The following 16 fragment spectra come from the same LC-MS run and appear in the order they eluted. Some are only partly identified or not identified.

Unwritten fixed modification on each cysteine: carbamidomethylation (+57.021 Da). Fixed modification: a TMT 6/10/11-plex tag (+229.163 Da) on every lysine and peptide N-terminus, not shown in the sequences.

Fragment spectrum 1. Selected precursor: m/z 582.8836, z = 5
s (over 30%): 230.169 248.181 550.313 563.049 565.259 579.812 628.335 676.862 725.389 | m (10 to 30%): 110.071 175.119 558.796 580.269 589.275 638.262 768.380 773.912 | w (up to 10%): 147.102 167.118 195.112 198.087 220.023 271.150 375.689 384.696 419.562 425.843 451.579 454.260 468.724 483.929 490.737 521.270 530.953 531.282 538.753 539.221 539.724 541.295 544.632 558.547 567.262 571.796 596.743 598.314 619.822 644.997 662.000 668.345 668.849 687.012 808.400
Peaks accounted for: y1 +R 175.119 | y7 808.400 | y9^2 +PR 531.282 | y10^2 +P 579.812 | y11^2 +P 628.335 | y12^2 +P 676.862 | y12^3 451.579 | y13^2 +P 725.389 | y13^3 483.929 | y14^2 +P 773.912 | b2 +SH 454.260 | b3 +S 541.295 | b3^2 271.150 | b4 +G 598.314 | b8^2 539.724 | b9^2 +N 596.743 | y11-NH3^2 619.822 | y12-NH3^2 668.345 | b6-H3PO4 768.380 | b6-H3PO4^2 384.696 | b8-H3PO4^2 490.737 | b10-H2O^2 638.262 | internal PP-CO 167.118 | internal PP 195.112 | immonium H 110.071 | cleaved tag 230.169 | y12-NH3^2 13C 668.849
Proposed peptide: SHSGTS(ph)PDNTAPPPPPPRPQPSHSR
Conf.: moderate
Other candidates: SHSGT(ph)SPDNTAPPPPPPRPQPSHSR - very low
These differ only in where the modification sits.

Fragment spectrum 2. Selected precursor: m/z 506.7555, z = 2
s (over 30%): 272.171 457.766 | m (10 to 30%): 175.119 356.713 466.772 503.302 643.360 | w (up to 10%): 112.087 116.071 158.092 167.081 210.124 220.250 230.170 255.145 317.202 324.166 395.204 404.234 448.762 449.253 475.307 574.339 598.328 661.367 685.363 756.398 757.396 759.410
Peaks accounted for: y1 +R 175.119 | y2 +P 272.171 | b1 +S 317.202 | b2 +S 404.234 | b3 +V 503.302 | b4 +A 574.339 | y1-NH3 158.092 | y2-NH3 255.145 | y6-H3PO4 598.328 | b5-H3PO4 643.360 | a3 475.307 | precursor-H3PO4^2 457.766 | immonium R-NH3 112.087 | cleaved tag 230.170
Proposed peptide: SSVAS(ph)PR
Conf.: very high

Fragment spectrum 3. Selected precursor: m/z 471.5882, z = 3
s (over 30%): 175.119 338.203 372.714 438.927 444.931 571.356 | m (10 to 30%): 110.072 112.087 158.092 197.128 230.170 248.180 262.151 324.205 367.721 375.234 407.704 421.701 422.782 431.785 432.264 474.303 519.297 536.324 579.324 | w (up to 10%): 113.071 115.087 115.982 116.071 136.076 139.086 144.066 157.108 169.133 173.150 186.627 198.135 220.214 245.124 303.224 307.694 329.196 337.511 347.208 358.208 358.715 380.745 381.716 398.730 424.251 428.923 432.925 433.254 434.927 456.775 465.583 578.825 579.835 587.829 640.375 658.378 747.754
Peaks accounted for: y1 +R 175.119 | y2 +S 262.151 | y3 +L 375.234 | y4 +V 474.303 | y5 +P 571.356 | b2 +TT 432.264 | b3 +S 519.297 | b4^2 +R 338.203 | b5^2 +S(ph) 421.701 | y1-H2O 157.108 | y1-NH3 158.092 | y2-NH3 245.124 | y3-NH3 358.208 | y6-H3PO4 640.375 | b4-NH3 658.378 | b4-H2O^2 329.196 | b5-H3PO4^2 372.714 | a1 303.224 | precursor-H3PO4^3 438.927 | precursor-H2O^3 465.583 | internal PV-CO 169.133 | internal PV 197.128 | immonium R-NH3 112.087 | cleaved tag 230.170
Proposed peptide: TTSRS(ph)PVLSR
Conf.: very high

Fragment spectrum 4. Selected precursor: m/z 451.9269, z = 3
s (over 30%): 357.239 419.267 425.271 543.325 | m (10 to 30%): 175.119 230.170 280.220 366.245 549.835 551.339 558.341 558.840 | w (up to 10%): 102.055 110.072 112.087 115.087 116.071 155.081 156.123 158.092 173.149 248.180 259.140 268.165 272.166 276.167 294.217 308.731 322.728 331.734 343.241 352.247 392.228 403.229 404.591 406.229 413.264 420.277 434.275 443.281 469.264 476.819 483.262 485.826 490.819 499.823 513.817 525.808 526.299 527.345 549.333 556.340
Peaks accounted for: y1 +R 175.119 | y2 +T 276.167 | y5 +PGL 543.325 | y5^2 272.166 | b1^2 +K 294.217 | b2^2 +G 322.728 | b3^2 +S(ph) 406.229 | b5^2 +PG 483.262 | y1-NH3 158.092 | y2-NH3 259.140 | y5-NH3 526.299 | b3-H3PO4^2 357.239 | b5-H3PO4^2 434.275 | b6-H3PO4^2 490.819 | precursor-H3PO4^3 419.267 | internal PG 155.081 | internal PGL 268.165 | immonium R-NH3 112.087 | cleaved tag 230.170
Proposed peptide: KGS(ph)PGLTR
Conf.: very high

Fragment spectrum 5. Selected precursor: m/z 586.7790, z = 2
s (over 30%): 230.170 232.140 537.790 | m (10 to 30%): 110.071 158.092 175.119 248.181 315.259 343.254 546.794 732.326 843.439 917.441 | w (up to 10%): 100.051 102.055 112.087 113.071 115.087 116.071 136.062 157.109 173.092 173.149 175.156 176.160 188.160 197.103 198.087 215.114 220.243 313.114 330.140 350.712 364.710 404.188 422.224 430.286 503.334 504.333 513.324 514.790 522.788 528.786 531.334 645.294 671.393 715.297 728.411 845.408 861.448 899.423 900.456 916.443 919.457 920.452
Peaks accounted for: y1 +R 175.119 | y2 +G 232.140 | y4 +GD 404.188 | b1 +I 343.254 | b2 +S 430.286 | b3 +T 531.334 | y1-H2O 157.109 | y1-NH3 158.092 | y2-NH3 215.114 | y3-NH3 330.140 | y7-H3PO4 645.294 | y8-H3PO4 732.326 | b3-H2O 513.324 | b5-H3PO4 671.393 | b6-H3PO4 728.411 | b7-H3PO4 843.439 | b8-H3PO4 900.456 | a1 315.259 | a3 503.334 | precursor-H3PO4^2 537.790 | internal TA 173.092 | immonium R-NH3 112.087 | cleaved tag 230.170
Proposed peptide: ISTAS(ph)GDGR
Conf.: high

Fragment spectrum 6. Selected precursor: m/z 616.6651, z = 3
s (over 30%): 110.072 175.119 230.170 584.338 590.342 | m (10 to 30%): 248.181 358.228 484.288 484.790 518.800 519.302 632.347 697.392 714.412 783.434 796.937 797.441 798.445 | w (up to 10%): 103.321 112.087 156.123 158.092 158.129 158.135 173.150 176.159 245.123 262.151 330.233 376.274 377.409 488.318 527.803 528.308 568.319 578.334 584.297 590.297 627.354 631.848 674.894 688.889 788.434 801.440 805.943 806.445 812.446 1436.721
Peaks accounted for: y1 +R 175.119 | y2 +S 262.151 | y4 +IL 488.318 | y6 +PE 714.412 | b1 +Q 358.228 | b4^2 +HKD 484.288 | y1-NH3 158.092 | y2-NH3 245.123 | y6-NH3 697.392 | y7-H3PO4 783.434 | b5-H3PO4^2 518.800 | b7-H3PO4^2 631.848 | a1 330.233 | immonium H 110.072 | immonium R-NH3 112.087 | cleaved tag 230.170 | b4^2 13C 484.790
Proposed peptide: QHKDS(ph)PEILSR
Conf.: very high

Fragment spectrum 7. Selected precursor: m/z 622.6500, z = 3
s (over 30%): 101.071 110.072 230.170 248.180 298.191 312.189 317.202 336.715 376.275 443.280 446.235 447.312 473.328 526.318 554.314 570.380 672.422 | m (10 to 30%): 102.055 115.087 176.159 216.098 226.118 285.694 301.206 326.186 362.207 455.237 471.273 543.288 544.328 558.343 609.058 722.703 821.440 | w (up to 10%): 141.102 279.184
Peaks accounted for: y1 +K 376.275 | y2 +A 447.312 | y4 +PQ 672.422 | y4^2 336.715 | b1 +A 301.206 | b3 +AA 443.280 | b4 +T 544.328 | y3-NH3 558.343 | b4-H2O 526.318 | immonium Q 101.071 | immonium E 102.055 | cleaved tag 230.170
Proposed peptide: AAATPES(ph)QEPQAK
Conf.: low
Other candidates: AAAT(ph)PESQEPQAK - low
These differ only in where the modification sits.

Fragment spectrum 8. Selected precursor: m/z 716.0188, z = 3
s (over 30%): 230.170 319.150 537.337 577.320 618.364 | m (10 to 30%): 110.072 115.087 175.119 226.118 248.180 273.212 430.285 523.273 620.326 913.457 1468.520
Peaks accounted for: y1 +R 175.119 | y4 +PHN 523.273 | y5 +P 620.326 | b2 +LS 430.285 | b3 +M(ox) 577.320 | immonium H 110.072 | cleaved tag 230.170
Proposed peptide: LSM(ox)PQSAAVNTT(ph)PPHNR
Conf.: low
Other candidates: LSM(ox)PQS(ph)AAVNTTPPHNR - very low; LSM(ox)PQSAAVNT(ph)TPPHNR - very low
These differ only in where the modification sits.

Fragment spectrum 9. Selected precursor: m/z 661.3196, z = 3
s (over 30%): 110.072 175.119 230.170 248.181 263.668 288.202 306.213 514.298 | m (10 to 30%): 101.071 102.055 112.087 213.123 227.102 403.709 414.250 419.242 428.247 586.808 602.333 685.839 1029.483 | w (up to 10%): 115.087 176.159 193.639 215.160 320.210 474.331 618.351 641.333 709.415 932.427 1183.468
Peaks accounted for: y1 +R 175.119 | y2 +L 288.202 | y4 +PE 514.298 | y8 932.427 | y9 +P 1029.483 | b1^2 +R 193.639 | b3-H3PO4^2 263.668 | b4-H3PO4^2 320.210 | b5-H2O^2 403.709 | b6-H3PO4^2 428.247 | b11-H3PO4^2 685.839 | internal EP 227.102 | immonium E 102.055 | immonium R-NH3 112.087 | cleaved tag 230.170
Proposed peptide: RAS(ph)ISEPSDTDPELR
Conf.: very high

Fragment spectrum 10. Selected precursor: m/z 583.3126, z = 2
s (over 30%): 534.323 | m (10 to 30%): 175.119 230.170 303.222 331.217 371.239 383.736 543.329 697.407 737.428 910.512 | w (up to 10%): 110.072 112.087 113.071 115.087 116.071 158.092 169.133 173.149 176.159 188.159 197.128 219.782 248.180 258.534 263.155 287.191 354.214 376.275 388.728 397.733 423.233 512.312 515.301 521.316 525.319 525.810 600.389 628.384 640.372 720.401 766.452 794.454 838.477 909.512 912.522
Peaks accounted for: y1 +R 175.119 | y3 +PV 371.239 | b1 +T 331.217 | b3 +PS 515.301 | b4 +I 628.384 | y1-NH3 158.092 | y3-NH3 354.214 | y6-H3PO4 640.372 | y7-H3PO4 737.428 | b5-H3PO4 697.407 | b6-H3PO4 794.454 | a1 303.222 | a4 600.389 | precursor-H3PO4^2 534.323 | internal PV-CO 169.133 | internal PV 197.128 | immonium R-NH3 112.087 | cleaved tag 230.170
Proposed peptide: TPSIS(ph)PVR
Conf.: very high

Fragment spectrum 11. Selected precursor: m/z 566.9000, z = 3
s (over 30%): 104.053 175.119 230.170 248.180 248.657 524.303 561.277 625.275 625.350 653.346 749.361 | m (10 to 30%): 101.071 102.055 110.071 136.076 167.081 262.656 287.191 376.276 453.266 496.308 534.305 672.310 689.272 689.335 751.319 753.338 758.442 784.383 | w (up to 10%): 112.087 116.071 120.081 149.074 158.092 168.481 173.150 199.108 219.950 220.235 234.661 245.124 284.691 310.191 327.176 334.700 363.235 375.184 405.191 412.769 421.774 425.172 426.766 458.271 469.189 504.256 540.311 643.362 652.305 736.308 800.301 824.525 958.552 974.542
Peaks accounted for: y1 +R 175.119 | y3 +M(ox)M(ox) 469.189 | y5 +GY 689.272 | b1 +G 287.191 | b5 751.319 | y1-NH3 158.092 | y3-CH4SO 405.191 | y5-CH4SO 625.275 | y6-CH4SO 753.338 | y6-NH3 800.301 | b3-H3PO4 453.266 | b4-H3PO4 524.303 | b5-H3PO4 653.346 | b6-H3PO4 784.383 | immonium Q 101.071 | immonium E 102.055 | immonium M 104.053 | immonium R-NH3 112.087 | immonium Y 136.076 | cleaved tag 230.170
Proposed peptide: GPS(ph)AEMQGYM(ox)M(ox)R
Conf.: very high

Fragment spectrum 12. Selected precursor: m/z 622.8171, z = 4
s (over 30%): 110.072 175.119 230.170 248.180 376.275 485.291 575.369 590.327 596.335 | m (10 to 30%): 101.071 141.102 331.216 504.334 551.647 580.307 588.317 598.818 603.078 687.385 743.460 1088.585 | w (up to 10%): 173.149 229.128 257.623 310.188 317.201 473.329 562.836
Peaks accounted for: y1 +K 376.275 | y2 +Q 504.334 | y3 +A 575.369 | y5 +PA 743.460 | b1 +T 331.216 | b3 +PG 485.291 | immonium Q 101.071 | cleaved tag 230.170
Proposed peptide: TPGPPSSQGS(ph)PVDTQPAAQK
Conf.: low
Other candidates: TPGPPS(ph)SQGSPVDTQPAAQK - very low; TPGPPSS(ph)QGSPVDTQPAAQK - very low
These differ only in where the modification sits.

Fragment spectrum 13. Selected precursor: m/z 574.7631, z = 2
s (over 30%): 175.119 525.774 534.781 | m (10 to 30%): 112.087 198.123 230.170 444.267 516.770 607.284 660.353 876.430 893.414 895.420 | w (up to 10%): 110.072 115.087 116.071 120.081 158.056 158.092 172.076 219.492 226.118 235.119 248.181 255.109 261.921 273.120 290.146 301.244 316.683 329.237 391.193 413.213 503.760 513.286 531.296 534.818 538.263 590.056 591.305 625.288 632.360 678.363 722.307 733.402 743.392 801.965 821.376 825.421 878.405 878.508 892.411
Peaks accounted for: y1 +R 175.119 | y2 +D 290.146 | y3 +T 391.193 | y4 +F 538.263 | b1 +V 329.237 | b2 +D 444.267 | y1-NH3 158.092 | y2-NH3 273.120 | y5-H3PO4 607.284 | y6-H3PO4 722.307 | b3-H3PO4 513.286 | b4-H3PO4 660.353 | b6-H3PO4 876.430 | a1 301.244 | precursor-H3PO4^2 525.774 | immonium R-NH3 112.087 | immonium F 120.081 | cleaved tag 230.170
Proposed peptide: VDS(ph)FTDR
Conf.: very high

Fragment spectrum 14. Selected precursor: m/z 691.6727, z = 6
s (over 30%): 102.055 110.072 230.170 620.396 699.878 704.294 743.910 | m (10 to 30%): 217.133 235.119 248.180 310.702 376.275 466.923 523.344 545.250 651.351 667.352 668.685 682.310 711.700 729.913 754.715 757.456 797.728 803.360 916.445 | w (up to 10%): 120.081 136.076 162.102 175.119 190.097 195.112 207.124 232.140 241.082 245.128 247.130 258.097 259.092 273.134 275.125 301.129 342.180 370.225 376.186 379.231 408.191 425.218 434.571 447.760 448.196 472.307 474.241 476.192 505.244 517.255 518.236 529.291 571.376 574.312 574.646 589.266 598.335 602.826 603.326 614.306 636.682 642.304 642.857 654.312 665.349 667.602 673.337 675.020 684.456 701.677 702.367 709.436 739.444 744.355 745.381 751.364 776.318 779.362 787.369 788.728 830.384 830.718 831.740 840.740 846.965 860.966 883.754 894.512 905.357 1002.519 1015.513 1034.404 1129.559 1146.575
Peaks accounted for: y1 +K 376.275 | y2 +F 523.344 | y3 +P 620.396 | y3^2 310.702 | y4 +H 757.456 | y4^2 379.231 | y5 +H 894.512 | y5^2 447.760 | y6^2 +Y 529.291 | y7^2 +F 602.826 | y8^2 +P 651.351 | y8^3 434.571 | y9^2 +P 699.878 | y9^3 466.923 | b2 +ED 474.241 | b3 +D 589.266 | b4 +D 704.294 | b5 +V 803.360 | b6 +I 916.445 | b7 +V 1015.513 | b8 +N 1129.559 | b9^2 +K 743.910 | b11^2 +PH 860.966 | b11^3 574.312 | b15^3 744.355 | b16^3 +E 787.369 | b17^3 +E 830.384 | y4-H2O 739.444 | b14-H3PO4^2 1002.519 | internal PP 195.112 | internal PH-CO 207.124 | internal PF-CO 217.133 | internal PH 235.119 | internal EE-H2O 241.082 | internal PF 245.128 | internal HH-CO 247.130 | internal EE 259.092 | internal YH-CO 273.134 | internal HH 275.125 | internal YH 301.129 | internal PPF 342.180 | internal PFY 408.191 | internal FYH 448.196 | internal NK 472.307 | internal PPFY 505.244 | internal PFYH 545.250 | internal VNK 571.376 | internal PPFYH 642.304 | internal PFYHH 682.310 | internal IVNK 684.456 | internal PPFYHH 779.362 | immonium E 102.055 | immonium H 110.072 | immonium F 120.081 | immonium Y 136.076 | cleaved tag 230.170 | y7^2 13C 603.326 | b17^3 13C 830.718
Proposed peptide: EDDDVIVNKPHVS(ph)DEEEEEPPFYHHPFK
Conf.: very high

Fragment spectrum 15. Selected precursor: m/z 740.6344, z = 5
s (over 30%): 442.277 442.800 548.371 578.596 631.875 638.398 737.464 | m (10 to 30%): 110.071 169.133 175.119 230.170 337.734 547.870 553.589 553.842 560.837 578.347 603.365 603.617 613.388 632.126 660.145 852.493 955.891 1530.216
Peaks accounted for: y1 +R 175.119 | y4 +PVA 442.277 | y6 +PV 638.398 | y7 +V 737.464 | y8 +D 852.493 | b2^2 +SK 337.734 | b4^2 +PI 442.800 | b6^2 +PI 547.870 | b7^2 +M 613.388 | immonium H 110.071 | cleaved tag 230.170
Proposed peptide: SKPIPIMPAS(ph)PQKGHAVNLLDVPVPVAR
Conf.: high

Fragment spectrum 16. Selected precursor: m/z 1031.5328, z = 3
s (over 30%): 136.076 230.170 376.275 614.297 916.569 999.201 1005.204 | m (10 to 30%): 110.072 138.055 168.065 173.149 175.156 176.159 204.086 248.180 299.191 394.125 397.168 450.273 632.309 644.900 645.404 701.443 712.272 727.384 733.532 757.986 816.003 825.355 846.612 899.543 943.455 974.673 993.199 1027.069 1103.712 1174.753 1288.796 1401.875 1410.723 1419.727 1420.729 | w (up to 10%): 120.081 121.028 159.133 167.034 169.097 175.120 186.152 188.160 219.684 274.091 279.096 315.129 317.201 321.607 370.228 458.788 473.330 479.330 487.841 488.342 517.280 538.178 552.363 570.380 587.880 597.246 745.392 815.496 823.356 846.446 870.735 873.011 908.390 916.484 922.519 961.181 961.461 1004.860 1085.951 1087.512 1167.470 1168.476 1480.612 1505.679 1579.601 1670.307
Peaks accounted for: y1 +K 376.275 | y2 +K 733.532 | y3 +L 846.612 | y4 +Q 974.673 | y4^2 487.841 | y5 +E 1103.712 | y5^2 552.363 | y6 +A 1174.753 | y6^2 587.880 | y7 +N 1288.796 | y7^2 644.900 | y8 +L 1401.875 | y8^2 701.443 | y9^2 +I 757.986 | y10^2 +D 815.496 | y11^2 +D 873.011 | b1 +S(ph) 397.168 | b3 +AE 597.246 | b4 +D 712.272 | b5 +L 825.355 | y4-NH3^2 479.330 | b2-H3PO4 370.228 | b4-H3PO4 614.297 | b5-H3PO4 727.384 | b6-H2O 908.390 | b7-H3PO4 943.455 | b9-H3PO4 1087.512 | b9-H2O 1167.470 | b12-H3PO4 1480.612 | internal NAE 315.129 | internal YDD 394.125 | immonium Y 136.076 | cleaved tag 230.170 | y7^2 13C 645.404 | y10^2 13C 816.003 | b9-H2O 13C 1168.476
Proposed peptide: S(ph)AEDLTDGSYDDILNAEQLKK
Conf.: high

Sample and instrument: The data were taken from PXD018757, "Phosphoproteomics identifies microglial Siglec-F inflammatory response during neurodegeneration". The sample analysed here came from Mus musculus. Conditions of this sample: method: TMT labelled, phosphopeptide enrichment, LC-MS/MS. Protease used: trypsin. The fragments were produced by HCD.